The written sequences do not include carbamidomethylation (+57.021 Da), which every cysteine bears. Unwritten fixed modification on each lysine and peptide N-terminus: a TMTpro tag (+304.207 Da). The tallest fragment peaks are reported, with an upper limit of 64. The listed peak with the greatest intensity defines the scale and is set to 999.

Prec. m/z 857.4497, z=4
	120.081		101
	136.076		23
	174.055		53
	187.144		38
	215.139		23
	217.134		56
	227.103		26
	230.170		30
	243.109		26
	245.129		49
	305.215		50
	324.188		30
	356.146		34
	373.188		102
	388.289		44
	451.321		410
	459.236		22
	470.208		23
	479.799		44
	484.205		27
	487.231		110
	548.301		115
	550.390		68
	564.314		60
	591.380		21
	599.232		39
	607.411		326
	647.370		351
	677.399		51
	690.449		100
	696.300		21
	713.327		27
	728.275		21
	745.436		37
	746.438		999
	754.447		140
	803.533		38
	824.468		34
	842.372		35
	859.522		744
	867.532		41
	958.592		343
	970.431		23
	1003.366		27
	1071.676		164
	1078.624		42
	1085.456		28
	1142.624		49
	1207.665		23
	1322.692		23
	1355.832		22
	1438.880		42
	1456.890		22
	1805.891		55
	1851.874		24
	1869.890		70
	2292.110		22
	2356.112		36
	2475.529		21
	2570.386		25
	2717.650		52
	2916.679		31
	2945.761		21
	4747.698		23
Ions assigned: 451.321 (y1 +K), 550.390 (y2 +V), 607.411 (y3 +G), 754.447 (y4 +M[Oxidation]), 867.532 (y5 +L), 1142.624 (y7 +GW[Dioxidation]), 1869.890 (y13), 2356.112 (y17), 548.301 (b3 +AGD), 647.370 (b4 +V), 746.438 (b5 +V), 859.522 (b6 +L), 958.592 (b7 +V), 1071.676 (b8 +I), 690.449 (y4-64), 803.533 (y5-64), 1078.624 (y7-64), 1207.665 (y8-64), 1322.692 (y9-64), 1805.891 (y13-64), 1851.874 (y13-18), 2292.110 (y17-64), 217.134 (int(PF-28)), 227.103 (int(PE)), 243.109 (int(QN)), 245.129 (int(PF)), 356.146 (int(PEE)), 373.188 (int(PFQ)), 484.205 (int(PEEQ)), 487.231 (int(PFQN)), 599.232 (int(PEEQD)), 713.327 (int(PFQNPE)), 728.275 (int(PEEQDE)), 120.081 (imm F), 305.215 (intact tag)
Best candidate: AGDVVLVIPFQNPEEQDEGW[Dioxidation]LM[Oxidation]GVK, 0.85
Elemental formula: C141[13C]14H242N32[15N]4O48S; Mass error: +0.7 ppm; Backbone bonds with an ion: 13 of 24; From protein: Myc box-dependent-interacting protein 1 (Bin1, O08839); Protein positions: 538-562; Species: Rattus norvegicus; Observed mass: 3425.770 Da; Residues whose order the peaks leave open: A1-D3, P9-N12, P13-E18, G19-W20

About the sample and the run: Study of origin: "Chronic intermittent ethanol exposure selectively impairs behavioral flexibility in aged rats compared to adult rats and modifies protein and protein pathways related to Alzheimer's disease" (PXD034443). The sample analysed here came from Rattus norvegicus. Conditions of this sample: material: hippocampus; time: aged (70 weeks old at start); tmt mix: ethanol gavage and water gavage rats; fraction: 3. Cleaved with trypsin. Instrument = Q Exactive HF.